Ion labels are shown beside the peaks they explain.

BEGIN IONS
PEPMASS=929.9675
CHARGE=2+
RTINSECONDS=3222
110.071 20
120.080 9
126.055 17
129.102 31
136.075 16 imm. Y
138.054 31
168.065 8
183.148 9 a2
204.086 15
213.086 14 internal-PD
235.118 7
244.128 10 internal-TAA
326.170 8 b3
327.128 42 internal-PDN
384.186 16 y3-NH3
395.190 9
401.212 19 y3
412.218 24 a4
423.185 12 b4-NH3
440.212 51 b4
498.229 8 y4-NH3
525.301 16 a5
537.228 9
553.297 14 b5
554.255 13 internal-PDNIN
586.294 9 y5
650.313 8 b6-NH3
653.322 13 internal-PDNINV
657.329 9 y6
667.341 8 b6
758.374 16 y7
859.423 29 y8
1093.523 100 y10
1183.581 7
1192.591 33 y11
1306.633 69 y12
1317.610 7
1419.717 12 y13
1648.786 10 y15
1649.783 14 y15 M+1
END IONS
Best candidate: LPDNINVYATTAANPRE (very high, 99%)
Modifications: none; Theoretical neutral mass: 1857.9221 Da; Intensity explained: 78%; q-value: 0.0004; Species: Homo sapiens; Residues whose order the peaks leave open: L1-P2, Y8-A9, A13-N14, P15-E17

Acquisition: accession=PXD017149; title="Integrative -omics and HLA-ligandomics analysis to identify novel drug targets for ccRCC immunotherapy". Sampled organism(s): Homo sapiens. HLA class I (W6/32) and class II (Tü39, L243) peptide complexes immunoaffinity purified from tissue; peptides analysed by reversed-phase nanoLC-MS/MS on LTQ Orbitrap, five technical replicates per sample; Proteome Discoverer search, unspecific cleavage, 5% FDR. Experimental condition: material: tumor tissue; clinical group: clear cell renal cell carcinoma; extract: HLA class II peptides (Tü39 and L243 immunoprecipitation). No digest: the peptides were measured without adding a protease. The spectra come from LTQ Orbitrap, and fragmentation was by HCD.